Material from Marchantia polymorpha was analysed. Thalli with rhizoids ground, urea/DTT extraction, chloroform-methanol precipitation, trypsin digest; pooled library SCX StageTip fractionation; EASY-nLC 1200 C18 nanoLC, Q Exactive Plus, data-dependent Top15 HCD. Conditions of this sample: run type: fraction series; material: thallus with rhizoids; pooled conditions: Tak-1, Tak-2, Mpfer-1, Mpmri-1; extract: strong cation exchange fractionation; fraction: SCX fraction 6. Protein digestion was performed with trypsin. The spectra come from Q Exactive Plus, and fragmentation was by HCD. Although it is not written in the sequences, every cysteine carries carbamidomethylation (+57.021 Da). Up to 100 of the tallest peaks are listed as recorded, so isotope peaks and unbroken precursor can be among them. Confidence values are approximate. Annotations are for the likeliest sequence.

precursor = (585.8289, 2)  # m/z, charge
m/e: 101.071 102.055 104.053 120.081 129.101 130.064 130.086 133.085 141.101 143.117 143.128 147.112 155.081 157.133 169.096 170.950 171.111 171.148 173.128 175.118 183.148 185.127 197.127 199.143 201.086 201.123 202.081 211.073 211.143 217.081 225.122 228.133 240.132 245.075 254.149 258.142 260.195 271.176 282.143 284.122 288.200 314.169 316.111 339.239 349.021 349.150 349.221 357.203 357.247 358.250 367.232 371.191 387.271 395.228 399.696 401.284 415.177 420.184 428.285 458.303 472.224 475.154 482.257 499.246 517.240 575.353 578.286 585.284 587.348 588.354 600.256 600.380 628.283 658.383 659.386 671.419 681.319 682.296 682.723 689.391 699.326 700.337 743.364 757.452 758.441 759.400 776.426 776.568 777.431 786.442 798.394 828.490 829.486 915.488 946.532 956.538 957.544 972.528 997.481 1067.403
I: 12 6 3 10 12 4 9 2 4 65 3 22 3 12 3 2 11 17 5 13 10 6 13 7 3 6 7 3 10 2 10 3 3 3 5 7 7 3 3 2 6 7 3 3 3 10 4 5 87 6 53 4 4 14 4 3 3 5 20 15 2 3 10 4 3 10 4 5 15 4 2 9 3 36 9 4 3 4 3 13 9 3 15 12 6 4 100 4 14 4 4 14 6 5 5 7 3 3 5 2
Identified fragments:
147.11,y1 +K
260.20,y2 +L
357.25,y3 +P
428.29,y4 +A
575.35,y5 +F
689.39,y6 +N
776.43,y7 +S
946.53,y9 +GI
225.12,b2 +(pyro)-QL
282.14,b3 +G
395.23,b4 +I
482.26,b5 +S
743.36,b7 +NF
129.10,y1-H2O
130.09,y1-NH3
339.24,y3-H2O
759.40,y7-NH3
578.29,b6-H2O
197.13,a2
254.15,a3
367.23,a4
240.13,GIS-H2O internal
258.14,GIS internal
349.15,SNF internal
420.18,SNFA internal
101.07,immonium Q
120.08,immonium F
358.25,y3 13C
777.43,y7 13C
Proposed peptide: (pyro)-QLGISNFAPLK [very high]
Calculated monoisotopic mass: 1169.6445 Da
Error: -1.0 ppm
Explained intensity: 51%
Bond coverage: 9 of 10
Precursor neutral mass: 1169.643 Da
Likely co-fragmented peptide: VVGQDEAVQAVAEAVLR (3+), giving y1 175.12, b2 199.14, y2 288.20, y3 387.27, y4 458.30, b5 499.25, y5 587.35, y6 658.38, b7 699.33, y7 757.45, b8 798.39, y8 828.49